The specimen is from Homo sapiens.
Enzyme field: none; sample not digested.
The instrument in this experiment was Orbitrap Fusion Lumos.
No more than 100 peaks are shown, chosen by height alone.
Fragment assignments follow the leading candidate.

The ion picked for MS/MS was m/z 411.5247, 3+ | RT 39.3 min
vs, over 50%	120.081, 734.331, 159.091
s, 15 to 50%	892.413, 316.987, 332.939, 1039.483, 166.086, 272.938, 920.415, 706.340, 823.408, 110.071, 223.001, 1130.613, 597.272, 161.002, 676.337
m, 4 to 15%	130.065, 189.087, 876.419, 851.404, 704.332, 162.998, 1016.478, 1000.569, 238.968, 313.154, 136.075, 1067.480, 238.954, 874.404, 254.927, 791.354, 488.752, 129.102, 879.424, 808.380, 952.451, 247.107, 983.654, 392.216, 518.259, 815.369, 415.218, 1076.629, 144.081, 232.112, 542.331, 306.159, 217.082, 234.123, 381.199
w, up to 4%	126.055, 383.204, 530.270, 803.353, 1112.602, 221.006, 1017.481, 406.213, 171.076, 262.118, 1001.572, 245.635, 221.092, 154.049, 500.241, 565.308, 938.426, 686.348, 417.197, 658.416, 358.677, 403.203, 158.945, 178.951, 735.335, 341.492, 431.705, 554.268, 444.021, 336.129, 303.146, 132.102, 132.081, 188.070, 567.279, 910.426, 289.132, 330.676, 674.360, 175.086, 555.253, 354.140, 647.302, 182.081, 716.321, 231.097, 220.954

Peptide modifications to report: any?
None to report.

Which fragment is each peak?
166.086 (y(1)); 313.154 (y(2)); 879.424 (y(6)); 1016.478 (y(7)); 217.082 (b(2)); 354.140 (b(3)); 221.092 (b(4)++); 597.272 (b(5)); 734.331 (b(6)); 920.415 (b(7)); 1067.480 (b(8)); 431.705 (y(6)-NH3++); 336.129 (b(3)-H2O); 716.321 (b(6)-H2O); 189.087 (a(2)); 706.340 (a(6)); 892.413 (a(7)); 1039.483 (a(8)); 381.199 (int. HSR); 518.259 (int. HSRH); 567.279 (int. SRHW); 110.071 (H immonium); 120.081 (F immonium); 159.091 (W immonium); 735.335 (b(6) iso1); 1017.481 (y(7) iso1)

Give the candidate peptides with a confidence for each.
SEHSRHWFF [confident, 99%]

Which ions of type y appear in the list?
y1, y2, y6 and y7.

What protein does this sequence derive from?
Phosphoribosylformylglycinamidine synthase (PFAS, O15067), residues 227 to 235.

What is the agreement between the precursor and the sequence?
The error is 0.0 ppm relative to the theoretical m/z of 411.5247.

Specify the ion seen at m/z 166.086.
The peak at m/z 166.086 is assigned to y(1), which represents the last residue (F), charge 1+.